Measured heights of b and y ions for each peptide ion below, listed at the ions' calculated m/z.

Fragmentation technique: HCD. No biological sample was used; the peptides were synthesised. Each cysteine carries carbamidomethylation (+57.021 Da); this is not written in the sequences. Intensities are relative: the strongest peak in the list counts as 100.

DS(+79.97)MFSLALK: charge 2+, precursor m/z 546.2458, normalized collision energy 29
[147.11,24] "y1", [260.20,15] "y2", [283.03,6] "b2", [331.23,13] "y3", [339.71,3] "y6^2+", [444.32,10] "y4"
[531.35,50] "y5", [678.42,100] "y6", [809.46,14] "y7"

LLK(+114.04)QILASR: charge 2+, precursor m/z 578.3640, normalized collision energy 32
[175.12,9] "y1", [227.18,11] "b2", [333.19,32] "y3", [446.27,42] "y4", [465.28,53] "y7^2+", [469.31,35] "b3"
[521.82,34] "y8^2+", [559.36,49] "y5", [597.37,9] "b4", [687.41,100] "y6", [710.46,4] "b5", [823.54,3] "b6"
[929.55,76] "y7", [1042.64,8] "y8"

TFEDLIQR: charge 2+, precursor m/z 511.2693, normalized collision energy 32
[175.12,10] "y1", [249.12,23] "b2", [303.18,9] "y2", [378.17,2] "b3", [416.26,14] "y3", [460.75,1] "y7^2+"
[493.19,2] "b4", [529.35,27] "y4", [644.37,41] "y5", [773.42,100] "y6", [920.48,8] "y7"

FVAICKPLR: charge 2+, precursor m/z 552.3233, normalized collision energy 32
[175.12,5] "y1", [247.14,35] "b2", [318.18,26] "b3", [337.19,11] "y5^2+", [385.26,17] "y3", [393.74,10] "y6^2+"
[429.25,43] "y7^2+", [431.27,2] "b4", [478.79,15] "y8^2+", [513.35,13] "y4", [673.38,56] "y5", [786.47,29] "y6"
[857.50,100] "y7", [956.57,4] "y8"

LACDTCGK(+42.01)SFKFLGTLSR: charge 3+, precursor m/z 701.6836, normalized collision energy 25
[185.13,15] "b2", [345.16,7] "b3", [460.19,3] "b4", [461.28,2] "y8^2+", [533.30,8] "y5", [578.33,5] "y10^2+"
[646.39,3] "y6", [663.38,1] "y11^2+", [691.89,11] "y12^2+", [729.33,2] "b12^2+", [771.91,18] "y13^2+", [793.46,5] "y7"
[822.43,30] "y14^2+", [879.95,47] "y15^2+", [959.96,100] "y16^2+", [995.48,32] "y17^2+"

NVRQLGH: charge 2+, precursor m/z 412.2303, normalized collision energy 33
[156.08,100] "y1", [213.10,14] "y2", [355.21,4] "y6^2+", [370.22,7] "b3", [498.28,8] "b4", [610.34,4] "y5"
[611.36,5] "b5", [668.38,20] "b6"

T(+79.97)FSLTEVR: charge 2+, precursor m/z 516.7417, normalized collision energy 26
[175.12,15] "y1", [274.19,47] "y2", [329.09,10] "b2", [403.23,32] "y3", [426.23,7] "y7^2+", [504.28,100] "y4"
[617.36,44] "y5", [704.39,71] "y6", [851.46,18] "y7"

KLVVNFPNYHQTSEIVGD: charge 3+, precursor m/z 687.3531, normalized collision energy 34
[134.04,87] "y1", [191.07,100] "y2", [242.19,10] "b2", [290.13,23] "y3", [341.25,27] "b3", [440.32,15] "b4"
[554.37,6] "b5", [606.83,8] "b10^2+", [670.86,19] "b11^2+", [701.43,12] "b6", [721.38,17] "b12^2+", [764.90,10] "b13^2+"
[829.42,63] "b14^2+", [885.96,17] "b15^2+", [935.50,4] "b16^2+", [1075.59,6] "b9", [1212.65,6] "b10"

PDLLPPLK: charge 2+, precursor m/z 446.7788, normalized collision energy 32
[147.11,13] "y1", [213.09,38] "b2", [260.20,4] "y2", [326.17,31] "b3", [357.25,13] "y3", [439.26,11] "b4"
[454.30,100] "y4", [536.31,11] "b5", [567.39,9] "y5", [633.36,2] "b6", [680.47,9] "y6", [746.44,1] "b7"
[795.50,23] "y7"

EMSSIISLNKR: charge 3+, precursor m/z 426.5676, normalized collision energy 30
[175.12,9] "y1", [261.09,2] "b2", [265.67,2] "y4^2+", [303.21,3] "y2", [309.19,19] "y5^2+", [365.73,42] "y6^2+"
[417.26,15] "y3", [422.27,23] "y7^2+", [465.79,24] "y8^2+", [509.31,46] "y9^2+", [530.34,18] "y4", [574.83,2] "y10^2+"
[617.37,100] "y5", [730.46,63] "y6", [843.54,7] "y7", [930.57,2] "y8"

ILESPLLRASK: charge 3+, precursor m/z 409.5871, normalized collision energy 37
[147.11,47] "y1", [227.18,16] "b2", [234.14,13] "y2", [305.18,8] "y3", [344.23,6] "y6^2+", [392.76,92] "y7^2+"
[436.27,17] "y8^2+", [461.28,29] "y4", [500.79,2] "y9^2+", [557.33,14] "y10^2+", [574.37,97] "y5", [687.45,97] "y6"
[784.50,100] "y7", [871.54,53] "y8", [1000.58,14] "y9"

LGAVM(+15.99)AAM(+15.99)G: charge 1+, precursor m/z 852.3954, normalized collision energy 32
[171.11,23] "b2", [223.07,64] "y2", [242.15,80] "b3", [294.11,69] "y3", [341.22,60] "b4", [365.15,33] "y4"
[488.25,57] "b5", [512.18,100] "y5", [559.29,62] "b6", [611.25,26] "y6", [630.33,89] "b7"